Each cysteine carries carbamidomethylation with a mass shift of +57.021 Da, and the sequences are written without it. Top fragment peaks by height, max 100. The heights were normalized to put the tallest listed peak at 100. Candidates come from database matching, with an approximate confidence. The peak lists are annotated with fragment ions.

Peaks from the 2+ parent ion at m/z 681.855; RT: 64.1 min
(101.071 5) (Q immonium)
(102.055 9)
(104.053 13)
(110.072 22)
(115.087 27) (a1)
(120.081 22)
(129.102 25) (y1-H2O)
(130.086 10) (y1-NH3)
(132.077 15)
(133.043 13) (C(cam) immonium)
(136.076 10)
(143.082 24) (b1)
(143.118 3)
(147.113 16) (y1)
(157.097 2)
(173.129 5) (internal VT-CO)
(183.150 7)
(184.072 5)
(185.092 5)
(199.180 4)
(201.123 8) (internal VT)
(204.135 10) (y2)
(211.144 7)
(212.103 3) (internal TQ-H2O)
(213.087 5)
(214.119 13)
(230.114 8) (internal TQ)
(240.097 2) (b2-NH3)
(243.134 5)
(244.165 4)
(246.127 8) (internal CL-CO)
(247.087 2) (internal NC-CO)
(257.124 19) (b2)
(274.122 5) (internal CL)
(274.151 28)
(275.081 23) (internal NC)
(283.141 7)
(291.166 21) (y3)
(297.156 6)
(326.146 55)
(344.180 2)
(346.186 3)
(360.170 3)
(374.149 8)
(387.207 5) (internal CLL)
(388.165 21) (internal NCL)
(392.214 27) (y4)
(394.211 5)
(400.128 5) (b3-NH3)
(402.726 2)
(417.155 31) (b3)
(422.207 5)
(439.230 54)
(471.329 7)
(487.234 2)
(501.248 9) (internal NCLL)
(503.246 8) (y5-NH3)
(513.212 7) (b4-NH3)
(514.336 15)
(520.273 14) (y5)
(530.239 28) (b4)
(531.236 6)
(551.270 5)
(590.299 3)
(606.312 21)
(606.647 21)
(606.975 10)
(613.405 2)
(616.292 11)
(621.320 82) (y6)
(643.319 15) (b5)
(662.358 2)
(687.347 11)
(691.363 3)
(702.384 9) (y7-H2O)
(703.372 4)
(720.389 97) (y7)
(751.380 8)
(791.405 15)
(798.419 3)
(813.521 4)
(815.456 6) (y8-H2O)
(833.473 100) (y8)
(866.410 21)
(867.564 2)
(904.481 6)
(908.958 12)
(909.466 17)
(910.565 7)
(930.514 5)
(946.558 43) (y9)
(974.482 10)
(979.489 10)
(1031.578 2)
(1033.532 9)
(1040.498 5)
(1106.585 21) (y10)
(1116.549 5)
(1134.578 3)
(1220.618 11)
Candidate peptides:
- [Carbamyl]-VNCLLVTQTSGK	near certain
Modified residues: carbamylation on the N-terminus | Formula: C56H99N17O20S | Backbone bonds with an ion: 11 of 11 | Protein: Zinc finger protein 106 (ZNF106, Q9H2Y7) | Species: Homo sapiens | Order not fixed by the main ion series: none

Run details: Taxon: Homo sapiens. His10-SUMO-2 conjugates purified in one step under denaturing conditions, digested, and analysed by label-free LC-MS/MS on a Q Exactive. Recorded for this sample: strain: U2OS; treatment: hydroxyurea; time: 24 h; extract: His10-SUMO-2 conjugate purification (denaturing). Enzyme used for proteolysis: trypsin. The experiment used HCD for fragmentation.